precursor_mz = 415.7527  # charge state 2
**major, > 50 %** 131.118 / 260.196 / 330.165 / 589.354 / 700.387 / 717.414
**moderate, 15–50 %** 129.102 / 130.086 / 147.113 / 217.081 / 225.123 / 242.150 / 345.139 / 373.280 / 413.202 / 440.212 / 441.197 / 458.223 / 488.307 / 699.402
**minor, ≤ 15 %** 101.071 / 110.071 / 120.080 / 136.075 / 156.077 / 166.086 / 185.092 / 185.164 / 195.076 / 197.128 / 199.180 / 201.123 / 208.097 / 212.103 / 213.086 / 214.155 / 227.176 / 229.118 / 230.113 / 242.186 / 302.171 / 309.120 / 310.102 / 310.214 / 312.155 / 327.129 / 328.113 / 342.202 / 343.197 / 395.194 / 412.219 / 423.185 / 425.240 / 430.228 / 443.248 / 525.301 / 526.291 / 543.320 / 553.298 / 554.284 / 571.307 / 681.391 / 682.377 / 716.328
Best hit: LQTDLLK - favoured, 65% or IQTDILK - outside chance, 35%
Fragment annotation for the first candidate:
147.113: y1
260.196: y2
373.280: y3
488.307: y4
589.354: y5
717.414: y6
242.150: b2
343.197: b3
458.223: b4
571.307: b5
129.102: y1-H2O
130.086: y1-NH3
242.186: y2-H2O
699.402: y6-H2O
700.387: y6-NH3
225.123: b2-NH3
440.212: b4-H2O
441.197: b4-NH3
553.298: b5-H2O
554.284: b5-NH3
214.155: a2
430.228: a4
199.180: LL-CO internal
201.123: DL-CO internal
212.103: QT-H2O internal
217.081: TD internal
227.176: LL internal
229.118: DL internal
230.113: QT internal
312.155: TDL-H2O internal
327.129: QTD-H2O internal
330.165: TDL internal
342.202: DLL internal
345.139: QTD internal
443.248: TDLL internal
101.071: immonium Q

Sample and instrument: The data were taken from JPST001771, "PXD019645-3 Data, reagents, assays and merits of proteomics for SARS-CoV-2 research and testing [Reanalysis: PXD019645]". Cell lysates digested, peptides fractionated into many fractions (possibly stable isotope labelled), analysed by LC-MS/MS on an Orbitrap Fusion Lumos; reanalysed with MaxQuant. The sample: material: cells. The digestion used trypsin. Instrument of acquisition: Orbitrap Fusion Lumos.